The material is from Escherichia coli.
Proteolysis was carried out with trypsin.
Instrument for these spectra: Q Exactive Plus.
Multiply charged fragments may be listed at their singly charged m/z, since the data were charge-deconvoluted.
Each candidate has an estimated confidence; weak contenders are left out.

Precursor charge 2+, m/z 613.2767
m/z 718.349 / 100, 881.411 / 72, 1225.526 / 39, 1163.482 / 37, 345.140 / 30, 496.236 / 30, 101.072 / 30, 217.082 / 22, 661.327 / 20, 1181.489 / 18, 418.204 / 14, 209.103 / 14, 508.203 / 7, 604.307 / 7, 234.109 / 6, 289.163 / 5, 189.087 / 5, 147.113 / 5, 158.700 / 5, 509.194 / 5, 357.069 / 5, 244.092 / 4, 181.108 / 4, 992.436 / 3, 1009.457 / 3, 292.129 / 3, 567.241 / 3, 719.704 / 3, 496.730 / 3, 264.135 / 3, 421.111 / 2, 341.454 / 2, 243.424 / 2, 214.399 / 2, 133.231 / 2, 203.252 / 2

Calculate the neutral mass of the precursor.
1224.539 Da; that is (m/z − 1.00728) times 2.

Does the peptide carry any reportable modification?
No.

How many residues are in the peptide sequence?
11 residues in total.

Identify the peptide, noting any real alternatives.
TDQYGGSVENR
Assignment confidence: very strong

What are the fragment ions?
101.072 is immonium Q; 189.087 is a2; 217.082 is b2; 244.092 is int(DQ); 264.135 is int(QY-CO); 289.163 is y2; 292.129 is int(QY); 345.140 is b3; 418.204 is y3; 496.236 is y9-H2O++; 496.730 is y9-NH3++; 508.203 is b4; 604.307 is y5; 661.327 is y6; 718.349 is y7; 881.411 is y8; 992.436 is y9-NH3

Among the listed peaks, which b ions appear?
b2, b3 and b4.

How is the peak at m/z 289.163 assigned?
m/z 289.163 is identified as y2, representing the last 2 residues (NR), charge 1+.

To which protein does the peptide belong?
N-ethylmaleimide reductase (nemA, P77258), residues 201 to 211.

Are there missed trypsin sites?
Zero missed sites.